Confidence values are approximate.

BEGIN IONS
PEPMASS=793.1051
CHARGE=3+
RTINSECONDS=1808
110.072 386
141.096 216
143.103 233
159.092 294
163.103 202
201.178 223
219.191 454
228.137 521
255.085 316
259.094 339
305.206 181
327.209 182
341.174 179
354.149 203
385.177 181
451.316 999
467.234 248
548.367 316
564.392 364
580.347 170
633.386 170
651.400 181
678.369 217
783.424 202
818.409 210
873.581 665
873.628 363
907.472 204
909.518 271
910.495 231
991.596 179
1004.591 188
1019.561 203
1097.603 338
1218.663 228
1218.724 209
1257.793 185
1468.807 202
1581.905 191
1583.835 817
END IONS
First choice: [iTRAQ8plex]-TLNTVWAQHLSEEIK[iTRAQ8plex]
Est. probability: 90%
Chemical formula: C93[13C]14H173N27[15N]2O31
Calculated mass: 2376.3263 Da
Matched intensity: 32%
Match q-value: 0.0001
Neutral mass: 2376.293 Da
Peak assignments: 451.316 y1, 564.392 y2, 909.518 y5, 633.386 b3, 1019.561 b6, 1218.663 b8, 678.369 b9²⁺, 1468.807 b10, 907.472 b13²⁺, 1004.591 y6-H2O, 110.072 imm(H), 159.092 imm(W)

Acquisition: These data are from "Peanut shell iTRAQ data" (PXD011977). Species of origin: Arachis hypogaea. The protein sample was treated with trypsin for digestion. Spectra were acquired on TripleTOF 5600.